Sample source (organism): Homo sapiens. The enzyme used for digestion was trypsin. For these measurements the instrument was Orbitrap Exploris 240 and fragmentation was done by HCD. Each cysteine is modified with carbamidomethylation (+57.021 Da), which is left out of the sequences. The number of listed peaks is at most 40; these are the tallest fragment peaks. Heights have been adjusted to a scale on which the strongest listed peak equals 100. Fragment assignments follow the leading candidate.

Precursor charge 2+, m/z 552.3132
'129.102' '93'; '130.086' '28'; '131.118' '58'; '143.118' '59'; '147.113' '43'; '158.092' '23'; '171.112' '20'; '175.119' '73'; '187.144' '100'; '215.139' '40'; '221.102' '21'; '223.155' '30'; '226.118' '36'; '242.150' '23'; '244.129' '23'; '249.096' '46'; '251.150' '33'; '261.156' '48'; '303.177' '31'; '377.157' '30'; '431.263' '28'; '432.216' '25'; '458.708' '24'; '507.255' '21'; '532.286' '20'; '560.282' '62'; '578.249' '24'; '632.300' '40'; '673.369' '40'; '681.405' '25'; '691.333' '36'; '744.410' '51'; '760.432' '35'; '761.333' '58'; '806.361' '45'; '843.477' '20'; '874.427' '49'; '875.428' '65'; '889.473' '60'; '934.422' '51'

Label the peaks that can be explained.
129.10 (y1-H2O) | 130.09 (y1-NH3) | 147.11 (y1) | 244.13 (y2-NH3) | 261.16 (y2) | 431.26 (y4) | 532.29 (a5) | 560.28 (b5) | 673.37 (b6) | 681.41 (y6) | 744.41 (b7) | 843.48 (b8)

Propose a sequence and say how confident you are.
[-17.0265]-QTPLHIAVNK
P(correct): 0.99

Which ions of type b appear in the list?
b5, b6, b7 and b8.

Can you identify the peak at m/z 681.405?
The peak at m/z 681.405 is assigned to y6, which represents the last 6 residues (HIAVNK), charge 1+.

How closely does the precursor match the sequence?
With a calculated m/z of 552.3140, the error comes to -1.5 ppm.

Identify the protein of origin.
E3 ubiquitin-protein ligase MIB1 (MIB1, Q86YT6), residues 531 to 540.